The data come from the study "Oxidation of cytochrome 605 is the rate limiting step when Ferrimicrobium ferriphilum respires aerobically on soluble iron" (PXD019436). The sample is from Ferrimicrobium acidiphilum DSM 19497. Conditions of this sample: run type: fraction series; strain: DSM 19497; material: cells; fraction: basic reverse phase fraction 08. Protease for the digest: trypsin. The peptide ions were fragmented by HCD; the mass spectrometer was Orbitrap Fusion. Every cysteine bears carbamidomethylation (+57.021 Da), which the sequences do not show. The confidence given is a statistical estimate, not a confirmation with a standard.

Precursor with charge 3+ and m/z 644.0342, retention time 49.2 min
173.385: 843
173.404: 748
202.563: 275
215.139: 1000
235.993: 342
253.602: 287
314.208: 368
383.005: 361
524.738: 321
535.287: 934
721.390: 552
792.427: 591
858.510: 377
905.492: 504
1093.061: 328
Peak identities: 215.139 [b2]; 535.287 [y5]; 792.427 [y8]; 721.390 [y7]; 905.492 [y9]; 314.208 [b3]
Assignment: TLVPLDISSVLASVTATSR
Reliability: 0.90
Elemental formula: C84H148N22O29; Precursor error: +1.3 ppm; Explained intensity: 50%; Backbone bonds with an ion: 6 of 18; From protein: 2-oxoisovalerate dehydrogenase subunit beta (bfmBAB, A0A0D8FVH4); Protein's organism: Ferrimicrobium acidiphilum; Precursor neutral mass: 1929.081 Da; Order taken from the database: T1-L2, P4-V10, S13-V14, T15-R19